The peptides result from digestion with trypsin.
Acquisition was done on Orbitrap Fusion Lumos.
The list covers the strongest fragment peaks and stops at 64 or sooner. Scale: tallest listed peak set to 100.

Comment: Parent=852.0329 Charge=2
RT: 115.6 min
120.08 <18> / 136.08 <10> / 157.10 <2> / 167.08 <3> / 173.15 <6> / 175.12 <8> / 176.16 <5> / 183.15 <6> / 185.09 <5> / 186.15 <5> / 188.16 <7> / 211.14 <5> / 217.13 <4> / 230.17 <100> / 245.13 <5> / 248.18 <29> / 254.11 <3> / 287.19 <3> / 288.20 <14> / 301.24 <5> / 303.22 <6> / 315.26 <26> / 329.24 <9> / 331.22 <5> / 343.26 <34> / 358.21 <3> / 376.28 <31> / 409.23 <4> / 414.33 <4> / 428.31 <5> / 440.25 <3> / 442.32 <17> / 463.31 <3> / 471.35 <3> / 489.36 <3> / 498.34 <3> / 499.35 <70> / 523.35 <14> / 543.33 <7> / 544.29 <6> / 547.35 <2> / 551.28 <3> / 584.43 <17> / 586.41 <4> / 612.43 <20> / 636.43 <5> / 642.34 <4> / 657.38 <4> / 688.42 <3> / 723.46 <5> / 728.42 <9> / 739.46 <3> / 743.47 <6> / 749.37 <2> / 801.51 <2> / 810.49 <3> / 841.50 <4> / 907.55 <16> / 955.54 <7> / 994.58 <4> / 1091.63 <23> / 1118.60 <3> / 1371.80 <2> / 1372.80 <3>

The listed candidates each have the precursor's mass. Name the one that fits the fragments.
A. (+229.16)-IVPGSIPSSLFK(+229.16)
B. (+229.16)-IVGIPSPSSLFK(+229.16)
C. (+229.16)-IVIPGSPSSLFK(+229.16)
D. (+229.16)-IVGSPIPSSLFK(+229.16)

(+229.16)-IVGIPSPSSLFK(+229.16), labeled B. The b and y ion matches total 8 for A, 12 for B, 9 for C and 9 for D.

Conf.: very strong
Matched peaks:
| m/z | ion |
|---|---|
| 120.08 | imm(F) |
| 157.10 | int(VG) |
| 167.08 | int(PS-18) |
| 183.15 | int(IP-28) |
| 185.09 | int(PS) |
| 211.14 | int(IP) |
| 230.17 | intact tag |
| 315.26 | a1 |
| 343.26 | b1 |
| 376.28 | y1 |
| 414.33 | a2 |
| 442.32 | b2 |
| 471.35 | a3 |
| 499.35 | b3 |
| 523.35 | y2 |
| 584.43 | a4 |
| 612.43 | b4 |
| 636.43 | y3 |
| 723.46 | y4 |
| 810.49 | y5 |
| 907.55 | y6 |
| 994.58 | y7 |
| 1091.63 | y8 |
Further peaks fit a co-eluting peptide: (+229.16)-AQDLALNYHFLTPFTSMK(+229.16), 3+, precursor 852.47. Ions: b3 544.29, b4 657.38, b5 728.42, b6 841.50, b7 955.54, b8 1118.60